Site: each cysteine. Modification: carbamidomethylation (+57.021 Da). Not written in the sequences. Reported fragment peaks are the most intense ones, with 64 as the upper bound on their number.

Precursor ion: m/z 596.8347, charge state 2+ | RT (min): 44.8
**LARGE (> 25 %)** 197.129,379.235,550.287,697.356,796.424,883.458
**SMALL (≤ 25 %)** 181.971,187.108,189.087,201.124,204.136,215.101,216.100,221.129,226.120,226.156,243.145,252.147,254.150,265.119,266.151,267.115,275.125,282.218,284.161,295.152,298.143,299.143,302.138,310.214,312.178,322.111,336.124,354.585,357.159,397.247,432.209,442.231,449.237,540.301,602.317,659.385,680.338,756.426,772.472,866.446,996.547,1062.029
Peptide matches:
1. (+26.02)-LGLSVFTHHR	0.85
Modifications: an acetaldehyde adduct on the N-terminus; Matched intensity: 70%; Backbone bonds with an ion: 7 of 9; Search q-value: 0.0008; Protein: Multiple myeloma tumor-associated protein 2 (MMTAG2, Q9BU76); Position in protein: 143-152; Measured neutral mass: 1191.655 Da; Residues whose order the peaks leave open: L1-G2, H9-R10
Labelled peaks:
  187.108 SV internal
  197.129 b2
  201.124 LS internal
  275.125 HH internal
  282.218 a3
  295.152 y2-NH3
  310.214 b3
  312.178 y2
  379.235 b4-H2O
  397.247 b4
  432.209 y3-NH3
  442.231 y7++
  449.237 y3
  550.287 y4
  697.356 y5
  796.424 y6
  883.458 y7
  996.547 y8

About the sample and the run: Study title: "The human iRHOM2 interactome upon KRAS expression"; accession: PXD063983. Sample source (organism): Homo sapiens. Sample conditions: material: cells (anti-HA immunoprecipitate); genotype: HA-iRhom2 wild type; treatment: GFP control; medium: DMEM high glucose with 10% FBS; extract: anti-HA pull-down, on-bead tryptic digest. Proteolysis: trypsin. MS2 spectra: HCD, acquired on Q Exactive.